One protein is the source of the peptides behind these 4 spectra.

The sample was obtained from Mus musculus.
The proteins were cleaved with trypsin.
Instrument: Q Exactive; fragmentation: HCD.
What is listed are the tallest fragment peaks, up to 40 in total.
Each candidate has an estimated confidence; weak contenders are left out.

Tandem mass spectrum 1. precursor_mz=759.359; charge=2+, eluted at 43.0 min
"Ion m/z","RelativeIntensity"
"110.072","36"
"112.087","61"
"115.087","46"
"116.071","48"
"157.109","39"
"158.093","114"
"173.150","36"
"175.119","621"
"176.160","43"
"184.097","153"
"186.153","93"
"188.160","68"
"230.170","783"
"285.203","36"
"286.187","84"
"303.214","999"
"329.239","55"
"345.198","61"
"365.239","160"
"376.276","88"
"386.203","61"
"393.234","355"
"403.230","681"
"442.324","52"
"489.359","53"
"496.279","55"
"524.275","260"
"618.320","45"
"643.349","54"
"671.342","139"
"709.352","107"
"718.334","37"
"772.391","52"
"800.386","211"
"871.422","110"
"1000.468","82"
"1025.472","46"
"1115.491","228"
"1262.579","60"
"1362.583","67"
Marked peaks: 175.119 = y1, 403.230 = y2, 718.334 = y5, 393.234 = b1, 524.275 = b2, 671.342 = b3, 800.386 = b4, 871.422 = b5, 1000.468 = b6, 1115.491 = b7, 157.109 = y1-H2O, 158.093 = y1-NH3, 386.203 = y2-NH3, 365.239 = a1, 496.279 = a2, 643.349 = a3, 772.391 = a4, 112.087 = imm(R-NH3), 230.170 = tag ion
Best hit: (tmt)-YMFEAEDK(succ)R
P(correct): 90%

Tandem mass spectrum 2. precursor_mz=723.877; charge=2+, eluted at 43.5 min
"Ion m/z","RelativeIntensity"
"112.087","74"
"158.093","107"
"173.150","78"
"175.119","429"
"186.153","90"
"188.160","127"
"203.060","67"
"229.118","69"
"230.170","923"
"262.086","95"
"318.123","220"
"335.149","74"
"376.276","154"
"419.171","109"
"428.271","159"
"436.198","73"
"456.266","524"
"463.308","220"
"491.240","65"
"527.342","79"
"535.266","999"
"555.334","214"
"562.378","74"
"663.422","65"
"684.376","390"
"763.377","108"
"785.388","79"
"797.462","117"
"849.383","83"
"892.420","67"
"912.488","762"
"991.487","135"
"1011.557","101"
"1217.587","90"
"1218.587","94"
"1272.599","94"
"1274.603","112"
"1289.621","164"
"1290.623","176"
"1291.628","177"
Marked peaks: 175.119 = y1, 335.149 = y2, 436.198 = y3, 535.266 = y4, 763.377 = y6, 892.420 = y7, 991.487 = y8, 456.266 = b2, 555.334 = b3, 684.376 = b4, 797.462 = b5, 912.488 = b6, 1011.557 = b7, 158.093 = y1-NH3, 318.123 = y2-NH3, 419.171 = y3-NH3, 428.271 = a2, 527.342 = a3, 229.118 = int. EV, 262.086 = int. TC(cam), 112.087 = imm(R-NH3), 230.170 = tag ion
Best hit: (tmt)-PEVELDVTC(cam)R
P(correct): 99%

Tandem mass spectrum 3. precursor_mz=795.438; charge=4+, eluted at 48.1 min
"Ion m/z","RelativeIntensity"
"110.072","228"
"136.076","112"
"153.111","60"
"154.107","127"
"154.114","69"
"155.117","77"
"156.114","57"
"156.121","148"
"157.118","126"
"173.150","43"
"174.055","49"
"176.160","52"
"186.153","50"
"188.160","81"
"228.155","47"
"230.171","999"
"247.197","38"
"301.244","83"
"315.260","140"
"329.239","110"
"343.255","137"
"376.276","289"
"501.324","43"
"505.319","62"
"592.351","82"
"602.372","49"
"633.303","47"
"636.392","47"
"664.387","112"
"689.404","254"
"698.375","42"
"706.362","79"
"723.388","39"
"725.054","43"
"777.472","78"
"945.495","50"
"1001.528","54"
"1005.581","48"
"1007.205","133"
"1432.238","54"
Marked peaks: 376.276 = y1, 505.319 = y2, 723.388 = y3, 698.375 = y7(2+), 343.255 = b1, 501.324 = b3, 664.387 = b4, 777.472 = b5, 1005.581 = b7, 706.362 = y3-NH3, 315.260 = a1, 636.392 = a4, 136.076 = imm(Y), 230.171 = tag ion
Best hit: (tmt)-ITGYIVEYK(tmt)EEGK(tmt)EEW(diox)EK(tmt)
P(correct): 90%

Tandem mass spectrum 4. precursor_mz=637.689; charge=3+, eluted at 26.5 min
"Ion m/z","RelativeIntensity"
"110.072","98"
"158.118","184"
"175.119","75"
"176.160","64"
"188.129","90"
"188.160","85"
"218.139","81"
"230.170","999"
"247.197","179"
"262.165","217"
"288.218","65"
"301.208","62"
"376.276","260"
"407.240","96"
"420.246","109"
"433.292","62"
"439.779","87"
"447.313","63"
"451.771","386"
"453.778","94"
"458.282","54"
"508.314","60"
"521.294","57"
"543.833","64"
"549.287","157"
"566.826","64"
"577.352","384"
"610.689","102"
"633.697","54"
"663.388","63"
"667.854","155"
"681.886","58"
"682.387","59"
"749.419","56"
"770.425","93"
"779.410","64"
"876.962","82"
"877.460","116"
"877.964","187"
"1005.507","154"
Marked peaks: 376.276 = y1, 577.352 = y4, 779.410 = y6, 1005.507 = y8, 681.886 = y9(2+), 420.246 = b1, 549.287 = b2, 453.778 = b3(2+), 566.826 = b5(2+), 667.854 = b7(2+), 521.294 = a2, 230.170 = tag ion, 682.387 = y9(2+) M+1
Best hit: (tmt)-W(kyn)EK(tmt)PESDGGSK(tmt)
P(correct): 90%

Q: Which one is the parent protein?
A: Titin (Ttn, A2ASS6).